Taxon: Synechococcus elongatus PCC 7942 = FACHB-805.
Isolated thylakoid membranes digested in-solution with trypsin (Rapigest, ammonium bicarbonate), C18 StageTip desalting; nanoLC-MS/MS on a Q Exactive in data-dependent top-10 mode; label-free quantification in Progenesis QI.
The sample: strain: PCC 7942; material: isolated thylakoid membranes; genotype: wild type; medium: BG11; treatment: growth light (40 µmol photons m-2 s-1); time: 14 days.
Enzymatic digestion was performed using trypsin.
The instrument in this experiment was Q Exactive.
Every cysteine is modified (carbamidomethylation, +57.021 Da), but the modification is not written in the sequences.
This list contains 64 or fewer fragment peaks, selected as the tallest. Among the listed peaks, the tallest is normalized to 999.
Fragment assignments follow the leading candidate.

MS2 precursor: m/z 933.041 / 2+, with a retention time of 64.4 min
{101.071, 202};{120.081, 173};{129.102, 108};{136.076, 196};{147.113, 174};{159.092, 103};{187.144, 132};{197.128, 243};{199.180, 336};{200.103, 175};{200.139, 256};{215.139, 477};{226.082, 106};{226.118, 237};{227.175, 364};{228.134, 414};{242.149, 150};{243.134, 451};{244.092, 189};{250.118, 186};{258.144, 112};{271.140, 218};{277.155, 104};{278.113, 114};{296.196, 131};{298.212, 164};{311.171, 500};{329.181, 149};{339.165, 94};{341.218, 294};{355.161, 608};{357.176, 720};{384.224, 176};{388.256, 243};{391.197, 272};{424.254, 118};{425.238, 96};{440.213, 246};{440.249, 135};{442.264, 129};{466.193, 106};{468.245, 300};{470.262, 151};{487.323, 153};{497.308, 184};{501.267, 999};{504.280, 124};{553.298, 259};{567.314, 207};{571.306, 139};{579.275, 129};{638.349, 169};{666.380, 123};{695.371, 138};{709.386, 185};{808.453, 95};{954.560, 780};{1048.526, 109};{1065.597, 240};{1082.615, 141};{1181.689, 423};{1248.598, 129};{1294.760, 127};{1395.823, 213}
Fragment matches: 147.113 = y1 +K | 388.256 = y4 +AAV | 487.323 = y5 +V | 954.560 = y9 | 1082.615 = y10 +Q | 1181.689 = y11 +V | 1294.760 = y12 +I | 1395.823 = y13 +T | 243.134 = b2 +LE | 357.176 = b3 +N | 470.262 = b4 +L | 571.306 = b5 +T | 129.102 = y1-H2O | 1065.597 = y10-NH3 | 339.165 = b3-H2O | 553.298 = b5-H2O | 666.380 = b6-H2O | 215.139 = a2 | 329.181 = a3 | 442.264 = a4 | 242.149 = int(VAA) | 341.218 = int(IVQ) | 355.161 = int(QPE) | 468.245 = int(PEQI) | 567.314 = int(PEQIV) | 638.349 = int(PEQIVA) | 101.071 = immonium Q
Peptide: LENLTIVQPEQIVAAVK
Estimated probability: 99%
Elemental formula: C84H145N21O26 | Theoretical neutral mass: 1864.0670 Da | Explained intensity: 48% | Order not fixed by the main ion series: L1-E2, P9-I12, A14-V16